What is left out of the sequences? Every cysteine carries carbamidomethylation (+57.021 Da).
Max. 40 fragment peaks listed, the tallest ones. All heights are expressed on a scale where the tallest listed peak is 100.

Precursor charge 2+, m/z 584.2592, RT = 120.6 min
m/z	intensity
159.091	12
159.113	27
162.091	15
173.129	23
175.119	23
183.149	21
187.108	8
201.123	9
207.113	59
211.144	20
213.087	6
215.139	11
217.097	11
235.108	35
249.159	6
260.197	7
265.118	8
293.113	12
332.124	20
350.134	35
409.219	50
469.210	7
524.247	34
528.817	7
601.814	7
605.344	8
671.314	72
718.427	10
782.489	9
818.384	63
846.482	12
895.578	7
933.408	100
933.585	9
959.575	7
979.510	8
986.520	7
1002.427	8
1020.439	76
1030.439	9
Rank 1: FSDFFDAYR - 0.99
Modifications: none
Calculated mass: 1166.5033 Da
Matched intensity: 67%
Cleavages seen: 7 of 8
Taxon: Aquifex aeolicus
Observed mass: 1166.504 Da
Interpreted peaks: y1 175.119; y3 409.219; y4 524.247; y5 671.314; y6 818.384; y7 933.408; y8 1020.439; b2 235.108; b3 350.134; y8-H2O 1002.427; b2-H2O 217.097; b3-H2O 332.124; a2 207.113

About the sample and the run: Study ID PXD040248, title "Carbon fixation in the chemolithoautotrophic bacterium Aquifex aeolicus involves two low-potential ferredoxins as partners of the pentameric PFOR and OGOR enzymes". Origin (species): Aquifex aeolicus. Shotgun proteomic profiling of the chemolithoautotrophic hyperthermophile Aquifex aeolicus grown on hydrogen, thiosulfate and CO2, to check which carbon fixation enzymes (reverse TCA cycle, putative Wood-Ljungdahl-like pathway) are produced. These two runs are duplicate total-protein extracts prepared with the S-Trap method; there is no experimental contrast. Sample details: strain: VF5; material: cells; medium: SME mineral medium with H2/CO2 and thiosulfate; time: late exponential phase; extract: soluble fraction. Protease used: trypsin. Precursors were fragmented using HCD; instrument: Q Exactive.